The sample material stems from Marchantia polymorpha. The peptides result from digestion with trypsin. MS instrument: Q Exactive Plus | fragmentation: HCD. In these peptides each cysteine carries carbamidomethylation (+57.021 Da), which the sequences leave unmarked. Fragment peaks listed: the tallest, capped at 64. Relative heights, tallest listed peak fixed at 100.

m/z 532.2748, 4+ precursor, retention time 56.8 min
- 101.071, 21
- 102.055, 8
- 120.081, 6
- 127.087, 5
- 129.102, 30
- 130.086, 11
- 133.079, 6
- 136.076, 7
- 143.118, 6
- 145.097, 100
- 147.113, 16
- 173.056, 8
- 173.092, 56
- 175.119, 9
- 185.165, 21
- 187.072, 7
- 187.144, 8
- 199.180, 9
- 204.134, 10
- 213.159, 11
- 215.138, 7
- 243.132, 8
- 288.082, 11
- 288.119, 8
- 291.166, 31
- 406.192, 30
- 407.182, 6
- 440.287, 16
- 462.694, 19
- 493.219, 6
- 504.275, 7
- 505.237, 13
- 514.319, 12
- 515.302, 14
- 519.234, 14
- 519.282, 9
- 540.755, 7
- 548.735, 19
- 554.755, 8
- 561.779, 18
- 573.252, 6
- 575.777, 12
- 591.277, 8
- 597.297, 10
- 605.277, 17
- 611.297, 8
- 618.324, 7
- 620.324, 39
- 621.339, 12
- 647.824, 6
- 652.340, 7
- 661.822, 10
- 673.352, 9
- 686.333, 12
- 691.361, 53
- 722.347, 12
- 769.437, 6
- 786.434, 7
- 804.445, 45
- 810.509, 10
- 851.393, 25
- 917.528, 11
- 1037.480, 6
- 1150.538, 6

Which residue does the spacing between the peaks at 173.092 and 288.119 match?
The spacing of 115.027 matches aspartate (D), whose residue mass is 115.027.

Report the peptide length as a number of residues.
A total of 21 residues.

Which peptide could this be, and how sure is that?
* TADGDEGGKHQLIIATIDSGK: 99%

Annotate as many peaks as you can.
Q immonium 101.071, E immonium 102.055, y1-H2O 129.102, y1-NH3 130.086, a2 145.097, y1 147.113, int(DG) 173.056, b2 173.092, int(AD) 187.072, int(TI-CO) 187.144, y2 204.134, int(TI) 215.138, int(DGD) 288.082, b3 288.119, y3 291.166, y4 406.192, y5 519.282, b11^2 548.735, b12^2 605.277, y6 620.324, b13^2 661.822, y7-H2O 673.352, y7 691.361, y15^2 769.437, y8-H2O 786.434, y8 804.445, y9 917.528
Another precursor seems to contribute: KEEDALVEIKPPVK, 3+, precursor 532.31. Ions: y4 440.287, b5 573.252, b6 686.333, y7 810.509